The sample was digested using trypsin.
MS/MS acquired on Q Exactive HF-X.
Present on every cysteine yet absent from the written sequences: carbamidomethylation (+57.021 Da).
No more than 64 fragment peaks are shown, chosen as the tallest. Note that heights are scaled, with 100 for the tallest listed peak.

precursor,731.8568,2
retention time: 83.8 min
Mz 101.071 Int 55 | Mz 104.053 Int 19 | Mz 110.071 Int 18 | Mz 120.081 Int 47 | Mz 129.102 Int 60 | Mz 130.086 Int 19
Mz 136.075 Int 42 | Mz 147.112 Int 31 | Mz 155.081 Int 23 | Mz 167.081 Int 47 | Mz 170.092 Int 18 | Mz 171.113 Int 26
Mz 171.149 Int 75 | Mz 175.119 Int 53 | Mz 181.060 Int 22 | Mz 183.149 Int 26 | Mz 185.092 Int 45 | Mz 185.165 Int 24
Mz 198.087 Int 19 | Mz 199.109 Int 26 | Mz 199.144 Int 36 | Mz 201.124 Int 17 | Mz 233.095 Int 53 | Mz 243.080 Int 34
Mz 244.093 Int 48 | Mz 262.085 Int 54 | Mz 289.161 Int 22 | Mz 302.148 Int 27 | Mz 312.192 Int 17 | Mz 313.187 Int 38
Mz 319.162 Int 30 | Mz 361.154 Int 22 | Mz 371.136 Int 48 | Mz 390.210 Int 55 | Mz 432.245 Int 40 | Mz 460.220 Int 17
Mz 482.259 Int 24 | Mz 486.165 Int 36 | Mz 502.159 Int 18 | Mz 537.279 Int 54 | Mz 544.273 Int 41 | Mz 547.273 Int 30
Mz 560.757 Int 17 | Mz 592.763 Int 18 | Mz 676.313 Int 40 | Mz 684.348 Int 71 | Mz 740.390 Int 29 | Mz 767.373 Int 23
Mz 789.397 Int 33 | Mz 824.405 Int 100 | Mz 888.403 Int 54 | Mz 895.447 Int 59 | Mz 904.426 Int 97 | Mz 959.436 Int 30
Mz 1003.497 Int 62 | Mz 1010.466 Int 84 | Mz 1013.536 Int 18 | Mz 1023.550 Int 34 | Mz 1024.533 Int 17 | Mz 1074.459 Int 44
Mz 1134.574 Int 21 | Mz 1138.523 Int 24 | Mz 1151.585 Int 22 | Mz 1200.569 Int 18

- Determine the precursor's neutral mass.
  1461.699 Da, which is the difference m/z − 1.00728 multiplied by 2.

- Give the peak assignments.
  104.053 immonium M | 129.102 y1-H2O | 130.086 y1-NH3 | 147.112 y1 | 171.149 a2 | 199.144 b2 | 313.187 b3 | 319.162 y3 | 361.154 VNM[Oxidation] internal | 432.245 y4 | 460.220 b4 | 547.273 y5 | 676.313 y6 | 789.397 y7 | 904.426 y8 | 1003.497 y9 | 1200.569 y11-CH4SO

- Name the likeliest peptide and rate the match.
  {"VVNM[Oxidation]VDIEDLGDK": "99%"}
Looks chimeric with: EMQDAGM[Oxidation]FFTNR (2+, m/z 731.81): 175.119 y1 | 289.161 y2 | 390.210 y3 | 537.279 y4 | 684.348 y5 | 888.403 y7 | 959.436 y8 | 1074.459 y9